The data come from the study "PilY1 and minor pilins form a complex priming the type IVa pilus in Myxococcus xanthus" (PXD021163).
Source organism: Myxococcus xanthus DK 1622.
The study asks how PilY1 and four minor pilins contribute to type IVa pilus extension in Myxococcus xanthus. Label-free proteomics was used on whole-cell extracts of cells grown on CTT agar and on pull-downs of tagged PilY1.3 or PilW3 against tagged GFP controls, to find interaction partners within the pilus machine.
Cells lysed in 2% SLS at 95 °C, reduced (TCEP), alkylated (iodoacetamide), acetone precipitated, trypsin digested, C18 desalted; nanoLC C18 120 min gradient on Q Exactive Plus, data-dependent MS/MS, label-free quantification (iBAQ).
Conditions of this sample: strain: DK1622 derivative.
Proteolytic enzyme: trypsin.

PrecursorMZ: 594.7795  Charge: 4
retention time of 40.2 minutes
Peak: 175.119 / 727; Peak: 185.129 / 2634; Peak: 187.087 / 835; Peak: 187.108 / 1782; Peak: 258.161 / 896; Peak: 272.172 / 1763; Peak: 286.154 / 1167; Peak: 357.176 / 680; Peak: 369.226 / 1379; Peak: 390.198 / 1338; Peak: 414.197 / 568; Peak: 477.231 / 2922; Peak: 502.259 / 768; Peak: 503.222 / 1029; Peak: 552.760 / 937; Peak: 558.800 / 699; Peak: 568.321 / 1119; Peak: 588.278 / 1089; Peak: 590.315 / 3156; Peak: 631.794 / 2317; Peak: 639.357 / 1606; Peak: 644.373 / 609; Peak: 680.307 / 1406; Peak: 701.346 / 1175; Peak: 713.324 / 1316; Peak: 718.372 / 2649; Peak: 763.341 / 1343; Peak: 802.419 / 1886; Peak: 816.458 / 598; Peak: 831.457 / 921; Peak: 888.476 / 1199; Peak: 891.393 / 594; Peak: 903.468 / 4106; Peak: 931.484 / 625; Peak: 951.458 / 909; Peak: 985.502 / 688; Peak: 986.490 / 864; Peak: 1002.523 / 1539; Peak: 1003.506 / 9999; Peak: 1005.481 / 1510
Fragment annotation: 175.119 (y1); 272.172 (y2); 503.222 (y8++); 552.760 (y9++); 588.278 (y10++); 631.794 (y11++); 680.307 (b5); 713.324 (y12++); 763.341 (y6); 891.393 (y7); 951.458 (b8)
Peptide matches:
1. KYLDC[+57.0215]LSAYSAVNQGHC[+57.0215]HPR: 0.99
PTMs: carbamidomethylation on C5 and carbamidomethylation on C17 | Calculated mass: 2375.0899 Da | Precursor error: -0.4 ppm | Matched intensity: 21% | Bond coverage: 10 of 19 | From protein: ornithine aminotransferase (rocD, Q1CVT9) | Taxon: Myxococcus xanthus | Observed mass: 2375.089 Da | Residues whose order the peaks leave open: K1-C5, L6-A8, G15-H18
Probable second peptide in the scan: ALDGLQLSGGEK (2+), giving 185.129 (b2); 357.176 (b4); 390.198 (y4); 477.231 (y5); 590.315 (y6); 718.372 (y7); 831.457 (y8); 888.476 (y9); 1003.506 (y10)